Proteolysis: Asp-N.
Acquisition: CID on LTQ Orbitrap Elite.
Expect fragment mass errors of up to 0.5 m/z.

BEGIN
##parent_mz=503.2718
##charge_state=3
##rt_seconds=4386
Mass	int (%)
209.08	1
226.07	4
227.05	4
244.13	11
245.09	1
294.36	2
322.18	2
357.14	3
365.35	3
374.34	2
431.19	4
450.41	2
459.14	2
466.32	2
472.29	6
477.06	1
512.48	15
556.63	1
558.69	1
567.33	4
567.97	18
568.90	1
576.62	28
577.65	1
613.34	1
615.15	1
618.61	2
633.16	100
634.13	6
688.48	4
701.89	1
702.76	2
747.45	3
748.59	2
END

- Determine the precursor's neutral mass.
  1506.794 Da, which is the difference m/z − 1.00728 multiplied by 3.

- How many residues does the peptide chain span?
  The peptide has 12 residues.

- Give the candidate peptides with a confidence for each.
  DQLQYLEEKTIK, confident

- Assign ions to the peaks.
  b2-H2O 226.07
b2-NH3 227.05
b2 244.13
b3 357.14
y6-H2O^2+ 365.35
y4-NH3 472.29
y8^2+ 512.48
y9-H2O^2+ 567.33
y9^2+ 576.62
y10^2+ 633.16
y6 747.45

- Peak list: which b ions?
  b2 and b3.